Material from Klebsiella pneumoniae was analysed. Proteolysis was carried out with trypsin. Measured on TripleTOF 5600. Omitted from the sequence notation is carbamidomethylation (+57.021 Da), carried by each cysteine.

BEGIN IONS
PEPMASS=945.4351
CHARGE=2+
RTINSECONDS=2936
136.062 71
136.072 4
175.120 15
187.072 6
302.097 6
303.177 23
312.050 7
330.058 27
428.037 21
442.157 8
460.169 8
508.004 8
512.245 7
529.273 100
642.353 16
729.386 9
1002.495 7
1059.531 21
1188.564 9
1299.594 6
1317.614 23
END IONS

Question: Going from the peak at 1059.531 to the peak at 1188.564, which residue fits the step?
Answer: Difference 129.033, in line with glutamate (E) (residue mass 129.043).

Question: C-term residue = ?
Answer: R (arginine).

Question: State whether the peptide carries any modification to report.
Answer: Modifications to report: none.

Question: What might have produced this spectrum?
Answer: DGETGIEEGCLSIPEQR
Est. probability: 99%

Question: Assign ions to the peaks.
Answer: 175.120 [y1], 187.072 [internal-GE], 302.097 [b3], 303.177 [y2], 442.157 [b5-H2O], 460.169 [b5], 512.245 [y4-NH3], 529.273 [y4], 642.353 [y5], 729.386 [y6], 1002.495 [y8], 1059.531 [y9], 1188.564 [y10], 1299.594 [y11-H2O], 1317.614 [y11]

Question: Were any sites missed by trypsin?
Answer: No missed cleavages.